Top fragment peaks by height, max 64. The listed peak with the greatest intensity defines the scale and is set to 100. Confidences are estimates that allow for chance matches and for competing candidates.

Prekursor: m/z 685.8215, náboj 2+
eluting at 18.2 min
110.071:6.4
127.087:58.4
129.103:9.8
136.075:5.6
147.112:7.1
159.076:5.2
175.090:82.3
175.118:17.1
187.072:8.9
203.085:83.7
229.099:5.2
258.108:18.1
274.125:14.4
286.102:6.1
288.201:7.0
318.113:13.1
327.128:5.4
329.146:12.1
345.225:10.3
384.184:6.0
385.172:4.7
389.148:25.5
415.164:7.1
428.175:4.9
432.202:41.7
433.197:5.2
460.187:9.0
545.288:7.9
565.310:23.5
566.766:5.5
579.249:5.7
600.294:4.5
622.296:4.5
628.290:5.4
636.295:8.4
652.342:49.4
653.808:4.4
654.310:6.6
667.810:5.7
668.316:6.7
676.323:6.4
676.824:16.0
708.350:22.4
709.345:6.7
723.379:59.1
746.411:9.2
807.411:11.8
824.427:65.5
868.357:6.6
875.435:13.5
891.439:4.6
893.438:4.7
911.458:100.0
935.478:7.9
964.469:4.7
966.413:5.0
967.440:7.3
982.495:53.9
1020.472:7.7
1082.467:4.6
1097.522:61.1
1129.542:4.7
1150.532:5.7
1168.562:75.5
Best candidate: AMADASTASGYGIR [99%]
Elemental formula: C56H91N17O21S; Mass error: -0.9 ppm; Bonds covered: 11 of 13; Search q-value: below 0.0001; Protein match: 15-hydroxyprostaglandin dehydrogenase [NAD(+)] (zgc:56585, A0A2U9B7U9)
Interpreted peaks: y1 175.118 | y2 288.201 | y3 345.225 | y5 565.310 | y6 652.342 | y7 723.379 | y8 824.427 | y9 911.458 | y10 982.495 | y11 1097.522 | y12 1168.562 | b2 203.085 | b3 274.125 | b4 389.148 | b5 460.187 | a2 175.090 | p-H2O^2+ 676.824 | internal AS 159.076 | internal AD 187.072 | internal ADA 258.108 | internal MAD 318.113 | imm(Y) 136.075

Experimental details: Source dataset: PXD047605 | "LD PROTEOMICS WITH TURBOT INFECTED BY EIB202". The material is from Scophthalmus maximus. Sample details: material: liver lipid droplets; time: 48 hours post-injection; treatment: PBS injection (control). The sample was digested using trypsin. Run on Q Exactive HF, fragmented with HCD.